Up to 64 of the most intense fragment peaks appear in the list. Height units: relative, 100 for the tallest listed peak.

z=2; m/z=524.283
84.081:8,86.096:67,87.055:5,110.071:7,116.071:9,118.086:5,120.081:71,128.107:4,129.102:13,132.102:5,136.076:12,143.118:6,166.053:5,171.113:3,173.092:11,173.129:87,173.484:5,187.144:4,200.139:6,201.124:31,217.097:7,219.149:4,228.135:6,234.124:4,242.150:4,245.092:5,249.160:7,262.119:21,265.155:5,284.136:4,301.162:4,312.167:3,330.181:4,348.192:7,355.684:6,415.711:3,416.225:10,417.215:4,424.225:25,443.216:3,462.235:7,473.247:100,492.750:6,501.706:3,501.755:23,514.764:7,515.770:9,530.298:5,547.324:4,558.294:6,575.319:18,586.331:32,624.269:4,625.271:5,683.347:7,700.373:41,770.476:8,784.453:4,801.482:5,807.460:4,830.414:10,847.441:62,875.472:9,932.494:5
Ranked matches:
* SIFNIGSRGP (near certain, 99%)
Molecular formula: C46H74N14O14 | Calculated mass: 1046.5509 Da | Intensity explained: 79% | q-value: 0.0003 | Taxon: Homo sapiens | Precursor neutral mass: 1046.551 Da | Stretches of unproven order: S1-I2, S7-R8
Marked peaks: [(86.096, "imm(L/I)"), (87.055, "imm(N)"), (116.071, "y1"), (120.081, "imm(F)"), (143.118, "internal IG-CO"), (171.113, "internal IG"), (173.092, "y2"), (173.129, "a2"), (200.139, "internal NI-CO"), (201.124, "b2"), (228.135, "internal NI"), (234.124, "internal FN-CO"), (262.119, "internal FN"), (301.162, "internal GSR"), (312.167, "y3-NH3"), (330.181, "b3-H2O"), (348.192, "b3"), (415.711, "y8-NH3 2+"), (416.225, "y4"), (424.225, "y8 2+"), (462.235, "b4"), (473.247, "y5"), (515.770, "parent-NH3 2+"), (547.324, "a5"), (558.294, "b5-NH3"), (575.319, "b5"), (586.331, "y6"), (683.347, "y7-NH3"), (700.373, "y7"), (830.414, "y8-NH3"), (847.441, "y8"), (875.472, "b8"), (932.494, "b9")]

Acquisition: Species: Homo sapiens. The sample: run type: fraction series; strain: SK-N-MC expressing HLA-A*02:01; material: cells; health: Ewing sarcoma; treatment: interferon gamma; dose: 100 IU/mL; time: 24 h; extract: HLA class I peptides (bb7.2 immunoprecipitation); fraction: 2. Which protease was used? None; the peptides were measured undigested. Recorded with HCD fragmentation (instrument: Orbitrap Fusion).